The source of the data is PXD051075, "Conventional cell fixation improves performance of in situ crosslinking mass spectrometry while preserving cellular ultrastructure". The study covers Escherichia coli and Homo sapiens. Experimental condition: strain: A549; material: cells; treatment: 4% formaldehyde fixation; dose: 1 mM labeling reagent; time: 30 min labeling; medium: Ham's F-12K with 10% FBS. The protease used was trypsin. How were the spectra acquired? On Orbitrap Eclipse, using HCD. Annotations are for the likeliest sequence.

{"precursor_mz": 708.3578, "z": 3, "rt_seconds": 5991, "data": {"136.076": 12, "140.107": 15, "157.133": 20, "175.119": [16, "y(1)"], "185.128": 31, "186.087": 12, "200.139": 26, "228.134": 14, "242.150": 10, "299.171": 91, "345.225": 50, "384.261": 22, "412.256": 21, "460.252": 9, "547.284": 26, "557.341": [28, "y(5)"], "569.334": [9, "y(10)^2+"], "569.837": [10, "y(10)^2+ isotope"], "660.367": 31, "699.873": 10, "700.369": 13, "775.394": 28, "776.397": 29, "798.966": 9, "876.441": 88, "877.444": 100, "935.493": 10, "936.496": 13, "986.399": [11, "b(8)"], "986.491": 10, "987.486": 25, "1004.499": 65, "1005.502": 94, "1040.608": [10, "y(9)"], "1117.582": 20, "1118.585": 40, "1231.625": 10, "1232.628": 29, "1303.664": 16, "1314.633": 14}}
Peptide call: WLHSMTDDPPTTK[Propionyl]PLTAR (0.35)
Observed mass: 2122.052 Da